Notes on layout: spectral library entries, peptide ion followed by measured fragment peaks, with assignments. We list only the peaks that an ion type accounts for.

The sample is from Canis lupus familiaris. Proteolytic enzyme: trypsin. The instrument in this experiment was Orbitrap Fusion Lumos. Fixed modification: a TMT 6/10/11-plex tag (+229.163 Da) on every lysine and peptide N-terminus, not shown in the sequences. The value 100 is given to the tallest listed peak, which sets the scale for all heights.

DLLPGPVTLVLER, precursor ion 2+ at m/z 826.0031
1306.812:13(y12) 1193.724:16(y11) 1080.642:100(y10) 1063.625:5(y10-NH3) 983.590:9(y9)
921.561:6(b7) 725.441:12(b5) 571.366:45(b3) 543.371:13(a3) 458.281:39(b2)
452.250:5(int. PGPVT) 430.286:18(a2) 351.203:6(int. PGPV) 345.197:38(b1) 230.170:14(cleaved tag)
175.119:15(y1)
Probability correct: 0.99

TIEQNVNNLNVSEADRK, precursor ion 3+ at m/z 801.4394
2072.093:16(y16) 1488.799:23(y11) 1352.710:8(b10-NH3) 1260.709:19(y9) 1147.628:40(y8)
1142.601:11(b8) 1130.597:14(y8-NH3) 1125.573:8(b8-NH3) 1033.588:19(y7) 1028.550:14(b7)
1016.558:8(y7-NH3) 980.010:21(y15++) 934.516:37(y6) 917.490:10(y6-NH3) 914.518:32(b6)
906.978:14(y14-NH3++) 851.459:11(y13++) 815.446:75(b5) 794.438:11(y12++) 787.448:16(a5)
718.439:16(y4) 701.405:39(b4) 687.879:9(y10++) 573.344:50(b3) 545.347:12(a3)
532.377:27(y2) 515.350:7(y2-NH3) 467.761:8(y6++) 444.302:25(b2) 416.306:9(a2)
376.276:53(y1) 331.218:42(b1) 303.221:14(a1) 266.692:52(y2++) 230.170:100(cleaved tag)
Probability correct: 0.99

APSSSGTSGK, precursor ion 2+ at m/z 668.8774
1036.551:100(y9) 939.497:16(y8) 852.465:13(y7) 765.432:10(y6) 678.403:9(y5)
659.873:11(prec-H2O++) 621.374:8(y4) 520.331:18(y3) 518.779:7(y9++) 433.298:11(y2)
376.276:7(y1) 301.207:55(b1) 273.212:40(a1) 230.170:76(cleaved tag)
Probability correct: 0.99

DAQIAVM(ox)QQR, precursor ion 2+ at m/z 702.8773
996.558:100(y9-CH4SO) 925.520:31(y8-CH4SO) 910.525:30(b7-CH4SO) 827.482:67(b6) 799.488:83(a6)
797.464:26(y7-CH4SO) 728.414:98(b5) 657.377:76(b4) 629.380:23(a4) 544.293:84(b3)
514.273:19(y4-CH4SO) 416.234:27(b2) 414.208:37(y3-NH3) 345.197:53(b1) 286.150:31(y2-NH3)
230.170:81(cleaved tag) 175.118:78(y1)
Probability correct: 0.99

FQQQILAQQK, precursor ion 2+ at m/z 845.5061
1314.732:8(b9) 1313.770:9(y9) 1186.673:14(b8) 1058.622:25(b7) 1057.657:12(y7)
987.582:44(b6) 959.591:8(a6) 929.603:15(y6) 874.497:42(b5) 836.994:37(prec-NH3++)
816.515:29(y5) 761.415:68(b4) 733.421:19(a4) 703.431:39(y4) 633.357:22(b3)
632.393:25(y3) 615.367:10(y3-NH3) 605.360:16(a3) 505.297:30(b2) 504.334:25(y2)
487.309:7(y2-NH3) 377.239:19(b1) 376.276:43(y1) 349.243:19(a1) 257.125:7(int. QQ)
230.170:100(cleaved tag)
Probability correct: 0.99

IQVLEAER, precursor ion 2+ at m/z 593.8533
1012.589:22(b7) 883.545:32(b6) 844.453:50(y7) 827.430:9(y7-NH3) 812.509:72(b5)
784.512:9(a5) 716.394:20(y6) 683.466:59(b4) 655.474:7(a4) 617.326:10(y5)
600.301:5(y5-NH3) 570.382:82(b3) 542.387:14(a3) 504.243:8(y4) 471.313:58(b2)
375.198:41(y3) 358.172:11(y3-NH3) 343.254:32(b1) 315.259:38(a1) 304.161:7(y2)
287.134:13(y2-NH3) 243.134:7(int. LE) 230.170:100(cleaved tag) 201.087:6(int. EA) 175.118:92(y1)
173.092:7(int. EA-CO) 158.092:9(y1-NH3) 102.055:8(E immonium)
Probability correct: 0.99